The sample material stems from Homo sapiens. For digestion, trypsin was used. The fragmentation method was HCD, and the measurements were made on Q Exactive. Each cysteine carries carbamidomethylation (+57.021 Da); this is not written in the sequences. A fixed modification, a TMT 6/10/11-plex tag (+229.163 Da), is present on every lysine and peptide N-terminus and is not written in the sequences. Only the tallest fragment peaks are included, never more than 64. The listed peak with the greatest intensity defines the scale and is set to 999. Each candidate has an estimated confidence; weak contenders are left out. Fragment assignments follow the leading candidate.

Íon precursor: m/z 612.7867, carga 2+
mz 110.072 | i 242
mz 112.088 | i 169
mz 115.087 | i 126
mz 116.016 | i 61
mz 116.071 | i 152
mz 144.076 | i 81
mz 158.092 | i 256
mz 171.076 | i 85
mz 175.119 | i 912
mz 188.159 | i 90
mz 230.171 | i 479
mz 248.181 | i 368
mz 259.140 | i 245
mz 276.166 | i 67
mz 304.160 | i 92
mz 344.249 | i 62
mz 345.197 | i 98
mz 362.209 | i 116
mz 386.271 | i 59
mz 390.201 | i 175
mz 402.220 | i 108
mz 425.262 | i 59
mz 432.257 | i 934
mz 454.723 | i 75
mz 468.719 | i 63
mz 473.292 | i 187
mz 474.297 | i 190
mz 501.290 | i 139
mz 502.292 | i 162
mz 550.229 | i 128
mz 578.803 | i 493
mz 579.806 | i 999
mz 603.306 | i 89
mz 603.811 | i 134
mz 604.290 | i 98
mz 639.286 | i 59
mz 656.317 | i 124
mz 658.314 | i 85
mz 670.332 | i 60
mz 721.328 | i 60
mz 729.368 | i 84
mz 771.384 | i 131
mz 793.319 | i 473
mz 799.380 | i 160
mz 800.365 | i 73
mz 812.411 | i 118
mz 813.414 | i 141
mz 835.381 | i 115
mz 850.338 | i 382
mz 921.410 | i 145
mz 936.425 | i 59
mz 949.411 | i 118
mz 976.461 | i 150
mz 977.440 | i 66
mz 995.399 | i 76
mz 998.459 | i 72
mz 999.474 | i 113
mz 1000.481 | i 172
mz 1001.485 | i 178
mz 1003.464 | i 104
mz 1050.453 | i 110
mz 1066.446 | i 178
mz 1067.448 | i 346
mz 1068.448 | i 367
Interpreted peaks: 175.119 [y1], 276.166 [y2], 432.257 [y4], 835.381 [y7], 390.201 [b1], 550.229 [b2], 793.319 [b4], 850.338 [b5], 949.411 [b6], 1050.453 [b7], 158.092 [y1-NH3], 259.140 [y2-NH3], 658.314 [y6-NH3], 362.209 [a1], 921.410 [a6], 112.088 [R-NH3 immonium], 230.171 [cleaved tag]
First choice: CCQDGVTR (prob. 0.99)
Mods: only the fixed ones | Formula: C44[13C]4H82N15[15N]O17S2 | Precursor mass error: -0.1 ppm | Matched intensity: 41% | Backbone bonds with an ion: 6 of 7 | Order not fixed by the main ion series: Q3-D4